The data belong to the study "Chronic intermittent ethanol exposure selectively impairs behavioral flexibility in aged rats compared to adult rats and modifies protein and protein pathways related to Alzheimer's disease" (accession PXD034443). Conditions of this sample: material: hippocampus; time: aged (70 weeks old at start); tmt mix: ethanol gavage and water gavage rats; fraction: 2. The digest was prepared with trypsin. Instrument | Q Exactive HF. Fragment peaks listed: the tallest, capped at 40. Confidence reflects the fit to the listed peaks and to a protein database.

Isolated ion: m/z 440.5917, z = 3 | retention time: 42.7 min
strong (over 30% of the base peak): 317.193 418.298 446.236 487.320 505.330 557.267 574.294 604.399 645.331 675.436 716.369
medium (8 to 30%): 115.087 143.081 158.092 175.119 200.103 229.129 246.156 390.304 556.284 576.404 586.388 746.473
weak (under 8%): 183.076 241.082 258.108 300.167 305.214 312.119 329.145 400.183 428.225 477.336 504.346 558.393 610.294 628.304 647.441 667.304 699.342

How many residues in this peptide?
10 amino acid residues.

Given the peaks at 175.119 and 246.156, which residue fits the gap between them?
Spacing 71.037 -> alanine (A), residue mass 71.037.

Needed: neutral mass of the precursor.
A neutral mass of 1318.753 Da follows from (m/z − 1.00728) × 3.

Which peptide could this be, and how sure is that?
[+304.2071]-LSVAAQEAAR [99%]

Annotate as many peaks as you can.
175.119 = y1, 246.156 = y2, 317.193 = y3, 446.236 = y4, 574.294 = y5, 645.331 = y6, 716.369 = y7, 418.298 = b1, 505.330 = b2, 604.399 = b3, 675.436 = b4, 746.473 = b5, 158.092 = y1-NH3, 229.129 = y2-NH3, 300.167 = y3-NH3, 428.225 = y4-H2O, 556.284 = y5-H2O, 557.267 = y5-NH3, 628.304 = y6-NH3, 699.342 = y7-NH3, 487.320 = b2-H2O, 586.388 = b3-H2O, 390.304 = a1, 477.336 = a2, 576.404 = a3, 647.441 = a4, 115.087 = internal-AA-CO, 143.081 = internal-AA, 200.103 = internal-AQ, 258.108 = internal-QE, 329.145 = internal-AQE, 400.183 = internal-AAQE, 305.214 = tag ion

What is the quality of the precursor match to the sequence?
By calculation the m/z is 440.5916, which means an error of +0.2 ppm.

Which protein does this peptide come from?
Plectin (Plec, P30427), residues 2423 to 2432.

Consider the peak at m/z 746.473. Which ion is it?
Identity of m/z 746.473: b5 - the first 5 residues (LSVAA), charge 1+.

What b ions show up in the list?
b1, b2, b3, b4 and b5.